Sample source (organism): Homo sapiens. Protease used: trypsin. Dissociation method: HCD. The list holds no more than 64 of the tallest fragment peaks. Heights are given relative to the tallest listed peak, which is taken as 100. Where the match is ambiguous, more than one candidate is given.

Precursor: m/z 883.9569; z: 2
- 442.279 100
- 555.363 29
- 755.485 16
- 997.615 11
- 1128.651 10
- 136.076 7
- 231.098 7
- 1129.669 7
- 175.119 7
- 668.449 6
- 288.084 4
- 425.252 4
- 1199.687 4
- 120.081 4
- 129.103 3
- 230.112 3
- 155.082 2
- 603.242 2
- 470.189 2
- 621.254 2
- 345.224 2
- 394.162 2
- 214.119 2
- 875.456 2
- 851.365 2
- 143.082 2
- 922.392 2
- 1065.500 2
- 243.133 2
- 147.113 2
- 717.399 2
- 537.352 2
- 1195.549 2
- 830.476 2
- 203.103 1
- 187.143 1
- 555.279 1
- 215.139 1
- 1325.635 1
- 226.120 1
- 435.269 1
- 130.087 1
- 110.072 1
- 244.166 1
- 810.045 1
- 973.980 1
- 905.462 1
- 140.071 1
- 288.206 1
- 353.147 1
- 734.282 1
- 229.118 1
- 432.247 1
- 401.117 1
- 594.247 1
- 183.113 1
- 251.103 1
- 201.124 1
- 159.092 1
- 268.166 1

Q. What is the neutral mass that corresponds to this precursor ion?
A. M = (m/z − 1.00728) × 2 = 1765.899 Da.

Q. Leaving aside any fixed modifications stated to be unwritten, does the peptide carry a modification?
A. Yes. To report: deamidation on Q2.

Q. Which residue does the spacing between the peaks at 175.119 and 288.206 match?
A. The spacing of 113.087 matches leucine or isoleucine (L/I), whose residue mass is 113.084.

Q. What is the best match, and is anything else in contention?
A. TQ(deam)YSSAMLESLLPGIR
Posterior probability: 99%
Also possible: none

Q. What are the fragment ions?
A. 136.076 -> immonium Y, 155.082 -> internal PG, 175.119 -> y(1)+, 183.113 -> internal SL-H2O, 201.124 -> internal SL, 203.103 -> a(2)+, 215.139 -> internal LE-CO, 231.098 -> b(2)+, 243.133 -> internal LE, 251.103 -> internal YS, 268.166 -> internal LPG, 288.206 -> y(2)+, 345.224 -> y(3)+, 394.162 -> b(3)+, 425.252 -> y(4)-NH3+, 442.279 -> y(4)+, 555.363 -> y(5)+, 621.254 -> b(6)-H2O+, 668.449 -> y(6)+, 755.485 -> y(7)+, 875.456 -> prec-NH3++, 997.615 -> y(9)+, 1128.651 -> y(10)+, 1199.687 -> y(11)+, 1325.635 -> b(12)+

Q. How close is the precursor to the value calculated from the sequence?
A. We calculate m/z 883.9533, so the error is +4.1 ppm.

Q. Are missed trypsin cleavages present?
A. No missed sites.